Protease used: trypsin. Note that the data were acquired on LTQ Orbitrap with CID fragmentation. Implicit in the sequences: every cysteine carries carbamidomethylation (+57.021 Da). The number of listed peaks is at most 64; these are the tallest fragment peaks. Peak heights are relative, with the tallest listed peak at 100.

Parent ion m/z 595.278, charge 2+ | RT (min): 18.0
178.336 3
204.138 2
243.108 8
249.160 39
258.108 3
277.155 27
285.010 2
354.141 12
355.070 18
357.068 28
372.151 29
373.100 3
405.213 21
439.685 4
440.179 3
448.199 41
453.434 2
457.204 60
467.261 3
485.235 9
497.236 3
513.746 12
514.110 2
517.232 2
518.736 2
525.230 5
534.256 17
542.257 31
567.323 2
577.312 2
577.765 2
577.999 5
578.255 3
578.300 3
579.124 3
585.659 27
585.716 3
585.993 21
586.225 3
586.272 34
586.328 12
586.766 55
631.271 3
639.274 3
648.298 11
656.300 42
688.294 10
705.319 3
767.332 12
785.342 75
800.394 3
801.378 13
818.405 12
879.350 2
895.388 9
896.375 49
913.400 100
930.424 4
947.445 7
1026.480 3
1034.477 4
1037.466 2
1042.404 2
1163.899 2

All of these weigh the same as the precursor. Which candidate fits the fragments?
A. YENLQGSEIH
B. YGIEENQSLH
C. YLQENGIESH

C fits best. Count the b and y ions that match: 7 for A, 4 for B and 18 for C.

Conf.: confident
Fragment assignments:
243.108	y2
249.160	a2
258.108	QE internal
277.155	b2
354.141	y3-H2O
372.151	y3
405.213	b3
448.199	y8-H2O(2+)
457.204	y8(2+)
485.235	y4
513.746	y9(2+)
517.232	b4-NH3
534.256	b4
542.257	y5
586.272	p-H2O(2+)
586.766	p-NH3(2+)
631.271	b5-NH3
639.274	y6-NH3
648.298	b5
656.300	y6
688.294	b6-NH3
705.319	b6
767.332	y7-H2O
785.342	y7
800.394	b7-H2O
801.378	b7-NH3
818.405	b7
895.388	y8-H2O
896.375	y8-NH3
913.400	y8
930.424	b8-NH3
947.445	b8
1026.480	y9
1034.477	b9